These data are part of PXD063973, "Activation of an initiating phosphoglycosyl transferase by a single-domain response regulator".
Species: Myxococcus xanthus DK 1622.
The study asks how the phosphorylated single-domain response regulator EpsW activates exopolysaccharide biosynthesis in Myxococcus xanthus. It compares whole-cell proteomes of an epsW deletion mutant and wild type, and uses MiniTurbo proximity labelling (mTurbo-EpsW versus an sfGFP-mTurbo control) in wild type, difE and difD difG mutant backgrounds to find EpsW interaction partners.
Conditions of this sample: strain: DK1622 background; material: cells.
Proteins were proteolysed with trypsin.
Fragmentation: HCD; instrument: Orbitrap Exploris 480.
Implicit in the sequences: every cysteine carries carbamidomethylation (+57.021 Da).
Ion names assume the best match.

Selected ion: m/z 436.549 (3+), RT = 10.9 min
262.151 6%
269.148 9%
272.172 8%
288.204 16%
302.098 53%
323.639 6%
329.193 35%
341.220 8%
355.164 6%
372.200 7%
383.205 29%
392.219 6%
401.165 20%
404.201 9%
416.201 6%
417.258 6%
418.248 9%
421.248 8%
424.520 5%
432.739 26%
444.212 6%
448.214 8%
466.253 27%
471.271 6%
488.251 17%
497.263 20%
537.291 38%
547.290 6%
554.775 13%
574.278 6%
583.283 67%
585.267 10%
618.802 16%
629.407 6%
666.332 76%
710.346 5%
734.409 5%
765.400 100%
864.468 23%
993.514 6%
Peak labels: 269.148 = y5++; 272.172 = y2+; 302.098 = internal GDE; 329.193 = y3+; 383.205 = y7++; 401.165 = internal GDEV; 432.739 = y8++; 466.253 = y4+; 488.251 = y9-H2O++; 497.263 = y9++; 537.291 = y5+; 554.775 = y10++; 574.278 = y11-H2O++; 583.283 = y11++; 618.802 = y12++; 666.332 = y6+; 765.400 = y7+; 864.468 = y8+; 993.514 = y9+
Best candidate: AAGDEVVEAHGPR
How sure: very strong
Calculated mass: 1306.6266 Da
Share of listed intensity explained: 80%
Source protein: GDP-4-dehydro-6-deoxy-D-mannose reductase (rmd, Q1D1J5)
Precursor neutral mass: 1306.625 Da
Order not fixed by the main ion series: P12-R13